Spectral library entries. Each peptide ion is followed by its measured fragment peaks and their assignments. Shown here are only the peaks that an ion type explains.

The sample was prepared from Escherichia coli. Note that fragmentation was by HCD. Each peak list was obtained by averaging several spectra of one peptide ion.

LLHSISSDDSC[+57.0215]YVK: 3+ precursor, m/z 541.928
```
136.075, 999 [immonium Y]
147.113, 772 [y(1)]
129.102, 621 [y(1)-H2O]
130.086, 591 [y(1)-NH3]
364.234, 466 [b(3)]
656.307, 425 [y(5)]
433.254, 323 [b(4)-H2O]
246.181, 316 [y(2)]
133.043, 296 [immonium C(cam)]
451.266, 295 [b(4)]
771.334, 281 [y(6)]
199.180, 272 [a(2)]
409.244, 266 [y(3)]
569.273, 225 [y(4)]
363.096, 170 [int DSC[+57.0215]]
423.270, 169 [a(4)]
886.357, 158 [y(7)]
411.131, 156 [int SC[+57.0215]Y]
346.223, 151 [b(3)-H2O]
546.339, 151 [b(5)-H2O]
345.086, 149 [int DSC[+57.0215]-H2O]
973.394, 97 [y(8)]
```
Assignment confidence: 95%

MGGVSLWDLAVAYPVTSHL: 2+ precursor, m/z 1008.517
```
653.365, 999 [y(6)]
816.428, 401 [y(7)]
887.468, 367 [y(8)]
986.531, 363 [y(9)]
317.166, 331 [a(4)]
1471.764, 278 [y(13)]
269.161, 272 [y(2)]
246.091, 264 [b(3)]
457.241, 253 [y(4)]
242.150, 246 [int AVA]
1285.691, 231 [y(12)]
1057.563, 228 [y(10)]
136.076, 211 [immonium Y]
244.130, 178 [int GVS]
1170.641, 172 [y(11)]
522.268, 123 [int PVTSH]
356.191, 119 [y(3)]
345.159, 117 [b(4)]
```
Assignment confidence: 99%

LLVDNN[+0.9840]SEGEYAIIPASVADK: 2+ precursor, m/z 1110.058
```
687.367, 999 [y(7)]
800.451, 248 [y(8)]
227.176, 182 [b(2)]
199.180, 105 [a(2)]
333.177, 100 [y(3)]
984.575, 83 [y(10)]
1333.698, 78 [y(13)]
1147.638, 76 [y(11)]
913.538, 71 [y(9)]
541.263, 70 [int PASVAD]
519.278, 65 [y(5)]
669.359, 50 [y(7)-H2O]
1462.737, 44 [y(14)]
432.246, 39 [y(4)]
1550.777, 39 [y(15)+i]
1549.778, 37 [y(15)]
1893.877, 37 [y(18)]
1664.810, 36 [y(16)]
262.140, 34 [y(2)]
426.238, 29 [int PASVA]
670.353, 27 [y(7)-H2O+i]
1419.674, 27 [b(13)]
1779.839, 25 [y(17)+i]
590.317, 25 [y(6)]
326.243, 24 [b(3)]
441.272, 23 [b(4)]
355.198, 21 [int PASV]
1778.845, 21 [y(17)]
1072.485, 20 [b(10)]
1276.677, 19 [y(12)]
185.165, 19 [int LV-CO]
256.129, 19 [int PAS]
1277.697, 16 [y(12)+i]
169.097, 15 [int PA]
1054.480, 14 [b(10)-H2O]
213.161, 14 [int LV]
345.104, 14 [int DNN[+0.9840]]
1055.461, 13 [b(10)-NH3]
555.315, 12 [b(5)]
757.372, 12 [b(7)]
444.173, 11 [int VDNN[+0.9840]]
```
Assignment confidence: 95%

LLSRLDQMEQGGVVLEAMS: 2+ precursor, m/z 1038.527
```
1328.689, 999 [b(12)]
1427.745, 814 [b(13)]
714.374, 630 [b(13)²⁺]
664.840, 497 [b(12)²⁺]
1086.574, 456 [b(9)]
314.174, 375 [int LEA]
1214.618, 307 [b(10)]
1639.881, 294 [b(15)]
1768.922, 273 [b(16)]
1399.749, 272 [a(13)]
698.422, 266 [b(6)]
764.416, 243 [b(14)²⁺+i]
763.905, 232 [b(14)²⁺]
237.091, 222 [y(2)]
957.518, 219 [b(8)]
826.468, 210 [b(7)]
1839.987, 159 [b(17)]
1102.540, 155 [y(11)-NH3]
820.455, 150 [b(15)²⁺]
```
Assignment confidence: 99%

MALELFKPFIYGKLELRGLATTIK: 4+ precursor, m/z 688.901
```
960.572, 999 [y(17)²⁺]
203.085, 442 [b(2)]
781.969, 271 [y(14)²⁺]
850.842, 233 [y(22)³⁺]
700.438, 213 [y(13)²⁺]
813.150, 202 [y(21)³⁺]
874.524, 201 [y(23)³⁺]
358.211, 160 [int PFI]
640.717, 153 [y(17)³⁺]
770.133, 140 [y(20)³⁺]
1024.622, 138 [y(18)²⁺]
316.170, 138 [b(3)]
683.419, 134 [y(18)³⁺]
838.512, 130 [y(15)²⁺]
486.814, 117 [y(9)²⁺]
314.171, 105 [int ALE]
445.212, 90 [b(4)]
638.387, 89 [y(22)⁴⁺]
912.050, 88 [y(16)²⁺]
356.220, 83 [int LEL]
1098.154, 81 [y(19)²⁺]
427.257, 76 [int ALEL]
732.444, 72 [y(19)³⁺]
```
Assignment confidence: 99%

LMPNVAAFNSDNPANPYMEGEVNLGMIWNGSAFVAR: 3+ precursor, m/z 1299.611
```
1007.508, 999 [y(9)]
1308.656, 880 [y(12)]
1120.594, 451 [y(10)]
821.431, 388 [y(8)]
1535.782, 379 [y(14)]
707.386, 277 [y(7)]
311.172, 247 [int PNV]
1251.635, 228 [y(11)]
1421.737, 184 [y(13)]
1556.720, 180 [b(15)]
492.294, 158 [y(4)]
707.269, 154 [int PYMEGE]
1634.846, 151 [y(15)]
1274.589, 140 [b(12)]
345.225, 136 [y(3)]
521.208, 136 [int PYME]
382.209, 127 [int PNVA]
1820.916, 122 [y(17)]
563.331, 108 [y(5)]
697.367, 102 [b(7)]
453.247, 100 [int PNVAA]
1539.698, 97 [b(15)-NH3]
1291.629, 96 [y(12)-NH3]
626.333, 87 [b(6)]
844.439, 87 [b(8)]
650.363, 82 [y(6)]
990.475, 80 [y(9)-NH3]
555.297, 78 [b(5)]
600.315, 73 [int PNVAAF]
392.164, 70 [int PYM]
1162.545, 67 [y(21)-NH3²⁺]
```
Assignment confidence: 99%